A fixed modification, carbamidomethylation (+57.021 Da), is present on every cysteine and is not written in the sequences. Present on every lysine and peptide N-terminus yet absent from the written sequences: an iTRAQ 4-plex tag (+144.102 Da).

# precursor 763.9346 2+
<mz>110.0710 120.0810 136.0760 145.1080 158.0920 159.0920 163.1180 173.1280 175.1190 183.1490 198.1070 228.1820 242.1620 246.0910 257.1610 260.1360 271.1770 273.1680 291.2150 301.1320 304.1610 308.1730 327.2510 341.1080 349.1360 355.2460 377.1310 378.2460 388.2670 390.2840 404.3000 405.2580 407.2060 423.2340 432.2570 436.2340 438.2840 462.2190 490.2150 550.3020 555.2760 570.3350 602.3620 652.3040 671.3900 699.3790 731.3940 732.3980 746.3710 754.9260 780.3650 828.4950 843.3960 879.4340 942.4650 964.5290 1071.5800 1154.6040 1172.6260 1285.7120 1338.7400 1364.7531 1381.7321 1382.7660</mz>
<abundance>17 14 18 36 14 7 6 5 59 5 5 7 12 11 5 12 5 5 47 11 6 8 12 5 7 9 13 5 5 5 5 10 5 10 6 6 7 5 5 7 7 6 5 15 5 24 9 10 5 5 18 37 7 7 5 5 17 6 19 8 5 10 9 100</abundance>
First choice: PLTGGEPVSLGSLR (prob. 99%)
PTMs: only the fixed ones
Elemental formula: C64[13C]3H115N18[15N]O21
Calculated monoisotopic mass: 1525.8586 Da
Mass error: -2.6 ppm
Bond coverage: 7 of 13
Order not shown by the fragments: P7-L10, G11-L13
Peak annotations: intact tag (145.1080), y1-NH3+ (158.0920), y1+ (175.1190), b1+ (242.1620), y2-NH3+ (271.1770), a2+ (327.2510), b2+ (355.2460), y4+ (432.2570), b3-H2O+ (438.2840), b5+ (570.3350), b6+ (699.3790), parent-H2O++ (754.9260), y8+ (828.4950), b9-H2O+ (964.5290), y11+ (1071.5800), y12+ (1172.6260), y13+ (1285.7120)

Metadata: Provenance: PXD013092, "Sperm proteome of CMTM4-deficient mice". The sample comes from Mus musculus. Sample details: material: sperm; itraq mix: Cmtm4 knockout and wild type. The protease used was trypsin. Data were collected on Q Exactive.